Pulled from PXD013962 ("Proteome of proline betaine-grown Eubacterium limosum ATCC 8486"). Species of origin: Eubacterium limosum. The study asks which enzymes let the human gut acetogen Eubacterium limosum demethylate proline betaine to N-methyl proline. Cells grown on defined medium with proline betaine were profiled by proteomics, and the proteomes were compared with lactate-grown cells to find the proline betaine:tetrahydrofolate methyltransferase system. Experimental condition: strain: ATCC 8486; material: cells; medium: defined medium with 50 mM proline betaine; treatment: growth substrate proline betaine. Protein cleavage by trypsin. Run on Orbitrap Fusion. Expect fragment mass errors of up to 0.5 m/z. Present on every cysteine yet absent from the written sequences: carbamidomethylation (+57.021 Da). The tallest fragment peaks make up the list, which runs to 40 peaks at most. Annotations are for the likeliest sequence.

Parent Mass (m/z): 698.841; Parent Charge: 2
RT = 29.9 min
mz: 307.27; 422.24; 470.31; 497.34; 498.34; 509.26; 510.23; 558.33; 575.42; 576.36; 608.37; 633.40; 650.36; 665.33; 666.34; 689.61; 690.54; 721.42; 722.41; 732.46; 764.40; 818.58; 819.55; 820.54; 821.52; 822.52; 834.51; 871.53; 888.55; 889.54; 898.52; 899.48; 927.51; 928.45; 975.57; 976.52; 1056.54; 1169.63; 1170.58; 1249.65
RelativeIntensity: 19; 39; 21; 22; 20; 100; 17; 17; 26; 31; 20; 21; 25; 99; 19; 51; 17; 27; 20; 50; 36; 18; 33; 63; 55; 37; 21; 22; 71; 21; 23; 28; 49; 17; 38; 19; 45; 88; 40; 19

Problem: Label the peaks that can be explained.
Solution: y2 +CK 307.27, y3 +D 422.24, y4 +S 509.26, y5 +V 608.37, y6 +G 665.33, y7 +V 764.40, y8 +Y 927.51, y9 +E 1056.54, y10 +L 1169.63, b4 470.31, b5 +Y 633.40, b6 +V 732.46, b8 +GV 888.55, b9 +S 975.57, b8-NH3 871.53, precursor-H2O(2+) 689.61, y4+i 510.23, y6+i 666.34, b8+i 889.54, y8+i 928.45, b9+i 976.52, y10+i 1170.58

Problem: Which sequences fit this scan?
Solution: NILEYVGVSDCK
Confidence: confident

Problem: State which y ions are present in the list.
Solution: y2, y3, y4, y5, y6, y7, y8, y9 and y10.